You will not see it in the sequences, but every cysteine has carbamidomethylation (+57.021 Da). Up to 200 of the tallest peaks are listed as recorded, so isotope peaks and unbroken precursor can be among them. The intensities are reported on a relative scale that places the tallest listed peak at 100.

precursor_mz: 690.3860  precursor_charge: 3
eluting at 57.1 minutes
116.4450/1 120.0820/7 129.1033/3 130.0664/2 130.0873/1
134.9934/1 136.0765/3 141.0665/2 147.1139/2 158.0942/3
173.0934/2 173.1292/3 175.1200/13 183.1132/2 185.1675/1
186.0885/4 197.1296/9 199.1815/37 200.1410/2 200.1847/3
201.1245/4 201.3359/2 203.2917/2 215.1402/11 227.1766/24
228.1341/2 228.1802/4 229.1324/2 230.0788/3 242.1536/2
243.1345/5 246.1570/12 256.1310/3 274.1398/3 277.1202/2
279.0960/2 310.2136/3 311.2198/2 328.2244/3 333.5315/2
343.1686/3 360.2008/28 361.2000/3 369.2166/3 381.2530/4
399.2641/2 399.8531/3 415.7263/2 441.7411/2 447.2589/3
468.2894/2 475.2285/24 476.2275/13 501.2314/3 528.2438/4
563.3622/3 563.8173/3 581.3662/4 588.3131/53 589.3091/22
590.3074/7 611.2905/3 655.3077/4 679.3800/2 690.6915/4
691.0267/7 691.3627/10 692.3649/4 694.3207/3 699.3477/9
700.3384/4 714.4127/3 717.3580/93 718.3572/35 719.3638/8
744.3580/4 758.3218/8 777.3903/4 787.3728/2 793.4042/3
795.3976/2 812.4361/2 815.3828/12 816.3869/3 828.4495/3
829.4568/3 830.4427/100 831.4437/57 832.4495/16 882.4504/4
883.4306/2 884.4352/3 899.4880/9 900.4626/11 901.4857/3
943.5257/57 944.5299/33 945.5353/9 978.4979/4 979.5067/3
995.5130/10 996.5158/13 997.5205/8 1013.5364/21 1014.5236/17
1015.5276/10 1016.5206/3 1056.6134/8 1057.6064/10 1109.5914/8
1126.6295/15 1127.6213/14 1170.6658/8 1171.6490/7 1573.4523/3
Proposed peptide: ILTATVDNANILLQ(deam)IDNAR
Conf.: confident, 99%
Next best: none
Modifications: deamidation on Q14 | Calculated monoisotopic mass: 2068.1164 Da | Precursor error: +9.5 ppm | Explained intensity: 75% | Cleavages seen: 15 of 18 | Protein match: Keratin, type I cytoskeletal 17 (KRT17, Q04695) | Residues the ladder does not order: T5-D7
Fragment ions: 158.0942 y1-NH3, 173.0934 int TA, 173.1292 int TV-CO, 175.1200 y1, 183.1132 int TV-H2O, 186.0885 int NA, 197.1296 int LT-H2O, 199.1815 a2, 200.1410 int NI-CO, 200.1847 a2 M+1, 201.1245 int TV, 215.1402 int LT, 227.1766 b2, 228.1341 int NI, 228.1802 b2 M+1, 229.1324 y2-NH3, 230.0788 int DN, 243.1345 int LQ(deam), 246.1570 y2, 256.1310 int TAT-H2O, 274.1398 int TAT, 310.2136 b3-H2O, 328.2244 b3, 360.2008 y3, 381.2530 b4-H2O, 399.2641 b4, 415.7263 y7 2+, 475.2285 y4, 476.2275 y4 M+1, 581.3662 b6-H2O, 588.3131 y5, 699.3477 y6-H2O, 700.3384 y6-NH3, 714.4127 b7, 717.3580 y6, 718.3572 y6 M+1, 719.3638 y6 M+2, 812.4361 y7-H2O, 828.4495 b8, 829.4568 b8 M+1, 830.4427 y7, 831.4437 y7 M+1, 832.4495 y7 M+2, 899.4880 b9, 943.5257 y8, 944.5299 y8 M+1, 945.5353 y8 M+2, 995.5130 b10-H2O, 996.5158 b10-NH3, 997.5205 b10-NH3 M+1, 1013.5364 b10, 1056.6134 y9, 1109.5914 b11-NH3, 1126.6295 b11, 1170.6658 y10

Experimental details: In terms of species, the sample is from Homo sapiens. Cleavage enzyme: trypsin. The spectra were recorded with HCD fragmentation.